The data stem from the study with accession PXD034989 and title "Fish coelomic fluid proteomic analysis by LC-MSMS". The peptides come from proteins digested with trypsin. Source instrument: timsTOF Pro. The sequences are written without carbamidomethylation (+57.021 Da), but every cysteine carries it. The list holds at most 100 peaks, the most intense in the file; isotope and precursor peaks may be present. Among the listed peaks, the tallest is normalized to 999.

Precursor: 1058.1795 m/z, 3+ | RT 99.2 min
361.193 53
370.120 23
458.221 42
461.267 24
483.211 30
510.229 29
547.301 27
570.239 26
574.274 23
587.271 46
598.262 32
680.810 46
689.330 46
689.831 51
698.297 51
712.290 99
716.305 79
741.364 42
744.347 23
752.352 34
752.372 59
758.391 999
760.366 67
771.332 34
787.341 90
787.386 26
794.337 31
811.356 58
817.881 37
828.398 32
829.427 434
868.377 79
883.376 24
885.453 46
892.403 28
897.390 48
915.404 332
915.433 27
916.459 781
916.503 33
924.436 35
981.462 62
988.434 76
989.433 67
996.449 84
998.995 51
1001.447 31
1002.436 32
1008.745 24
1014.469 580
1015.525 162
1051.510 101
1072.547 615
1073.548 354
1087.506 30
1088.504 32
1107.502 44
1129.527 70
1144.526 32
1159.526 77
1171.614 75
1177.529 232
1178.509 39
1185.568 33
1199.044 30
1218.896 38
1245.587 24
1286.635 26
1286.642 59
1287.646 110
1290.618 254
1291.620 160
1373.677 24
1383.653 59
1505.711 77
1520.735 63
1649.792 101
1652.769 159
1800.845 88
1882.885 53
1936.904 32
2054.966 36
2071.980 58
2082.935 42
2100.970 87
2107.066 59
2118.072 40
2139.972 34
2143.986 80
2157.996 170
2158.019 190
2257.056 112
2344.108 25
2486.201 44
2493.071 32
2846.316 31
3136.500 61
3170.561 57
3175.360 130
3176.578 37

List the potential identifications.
{"QEELSEAQVYLSQFFSDVGVSAPNSVWR": "99%"}

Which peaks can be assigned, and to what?
758.391  y6+
916.459  y8+
1072.547  y10+
1014.469  b9+
829.427  y7+
1073.548  y10+ isotope
915.404  b8+
1290.618  b11+
1177.529  b10+
2157.996  b19+
1015.525  y9+
1291.620  b11+ isotope
1652.769  b14+
2257.056  b20+
1649.792  y15-H2O+
787.341  b7+
2100.970  b18+
996.449  b9-H2O+
716.305  b6+
1159.526  b10-H2O+
1505.711  b13+
1171.614  y11+
1520.735  y14+
752.372  y14-NH3++
1286.642  y12+
361.193  y2+
1882.885  y17+
698.297  b6-H2O+
897.390  b8-H2O+
587.271  b5+
741.364  y6-NH3+
2082.935  b18-H2O+
2139.972  b19-H2O+
483.211  b4-NH3+
510.229  int(SQFF)
547.301  y4+
570.239  b5-NH3+
2344.108  b21+
1373.677  y13+
370.120  b3-NH3+